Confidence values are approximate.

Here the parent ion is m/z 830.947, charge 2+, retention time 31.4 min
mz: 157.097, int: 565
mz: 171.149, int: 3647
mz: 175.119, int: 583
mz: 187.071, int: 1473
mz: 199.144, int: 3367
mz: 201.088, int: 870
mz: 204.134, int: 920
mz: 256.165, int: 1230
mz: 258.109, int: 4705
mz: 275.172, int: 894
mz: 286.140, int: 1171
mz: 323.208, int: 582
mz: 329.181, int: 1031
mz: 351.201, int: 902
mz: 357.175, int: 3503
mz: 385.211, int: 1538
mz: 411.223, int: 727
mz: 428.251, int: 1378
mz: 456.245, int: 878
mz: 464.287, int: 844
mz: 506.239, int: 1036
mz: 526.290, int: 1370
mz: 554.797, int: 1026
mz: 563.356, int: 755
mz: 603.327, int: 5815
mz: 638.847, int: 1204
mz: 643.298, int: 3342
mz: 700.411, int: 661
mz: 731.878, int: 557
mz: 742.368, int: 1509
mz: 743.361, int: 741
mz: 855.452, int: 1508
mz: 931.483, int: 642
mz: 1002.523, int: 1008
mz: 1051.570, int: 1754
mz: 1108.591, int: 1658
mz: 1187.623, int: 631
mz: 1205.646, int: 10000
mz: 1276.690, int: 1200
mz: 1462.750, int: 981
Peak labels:
204.134,y2
275.172,y3
506.239,y5
643.298,y6
742.368,y7
855.452,y8
1051.570,y10
526.290,y10²⁺
1108.591,y11
554.797,y11²⁺
1205.646,y12
603.327,y12²⁺
1276.690,y13
638.847,y13²⁺
1462.750,y15
731.878,y15²⁺
199.144,b2
256.165,b3
385.211,b4
456.245,b5
329.181,y4-NH3
171.149,a2
428.251,a5
157.097,int(VG)
187.071,int(GE)
201.088,int(EA)
258.109,int(GEA)
286.140,int(VGE)
351.201,int(PGPV)
357.175,int(VGEA)
464.287,int(PGPVL)
563.356,int(PGPVLV)
Top hit: VVGEAPGPVLVHC(cam)AAGK
Confidence in the match: 99%
Also possible: nothing close
Elemental formula: C73H121N21O21S
Monoisotopic mass: 1659.8767 Da
Explained intensity: 92%
Bond coverage: 12 of 16
Order not shown by the fragments: P8-V9, C13-A14, G16-K17

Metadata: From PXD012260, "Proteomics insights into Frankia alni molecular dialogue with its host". Species of origin: Frankia alni ACN14a. Conditions of this sample: strain: ACN14a. Proteins were subjected to digestion with trypsin. For these measurements the instrument was Q Exactive.